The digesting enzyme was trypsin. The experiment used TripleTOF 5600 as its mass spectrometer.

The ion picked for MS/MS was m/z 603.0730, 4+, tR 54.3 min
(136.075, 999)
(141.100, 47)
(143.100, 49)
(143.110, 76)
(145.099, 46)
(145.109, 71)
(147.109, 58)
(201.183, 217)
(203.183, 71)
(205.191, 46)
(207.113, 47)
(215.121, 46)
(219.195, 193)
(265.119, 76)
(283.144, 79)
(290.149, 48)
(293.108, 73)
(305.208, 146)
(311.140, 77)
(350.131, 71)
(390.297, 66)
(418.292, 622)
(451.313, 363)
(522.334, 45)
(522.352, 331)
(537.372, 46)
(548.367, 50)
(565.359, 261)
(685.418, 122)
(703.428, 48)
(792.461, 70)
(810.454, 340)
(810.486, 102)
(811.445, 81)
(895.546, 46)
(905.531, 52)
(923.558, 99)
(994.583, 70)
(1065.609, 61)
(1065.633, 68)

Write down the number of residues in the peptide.
It contains 16 residues.

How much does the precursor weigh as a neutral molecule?
Take the m/z, subtract 1.00728, multiply what remains by 4, and you get 2408.263 Da.

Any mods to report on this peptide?
Yes, as follows: an iTRAQ 8-plex tag on the N-terminus and an iTRAQ 8-plex tag on K16.

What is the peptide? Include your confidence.
(+304.21)-LFTSGIAAFYEGYYAK(+304.21), 99%

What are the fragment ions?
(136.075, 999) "imm Y"
(141.100, 47) "?"
(143.100, 49) "?"
(143.110, 76) "?"
(145.099, 46) "?"
(145.109, 71) "?"
(147.109, 58) "?"
(201.183, 217) "?"
(203.183, 71) "?"
(205.191, 46) "?"
(207.113, 47) "?"
(215.121, 46) "?"
(219.195, 193) "?"
(265.119, 76) "?"
(283.144, 79) "?"
(290.149, 48) "internal AAF"
(293.108, 73) "?"
(305.208, 146) "?"
(311.140, 77) "?"
(350.131, 71) "internal YEG"
(390.297, 66) "a1"
(418.292, 622) "b1"
(451.313, 363) "y1"
(522.334, 45) "?"
(522.352, 331) "y2"
(537.372, 46) "a2"
(548.367, 50) "?"
(565.359, 261) "b2"
(685.418, 122) "y3"
(703.428, 48) "?"
(792.461, 70) "b5-H2O"
(810.454, 340) "b5"
(810.486, 102) "?"
(811.445, 81) "?"
(895.546, 46) "a6"
(905.531, 52) "b6-H2O"
(923.558, 99) "b6"
(994.583, 70) "b7"
(1065.609, 61) "?"
(1065.633, 68) "b8"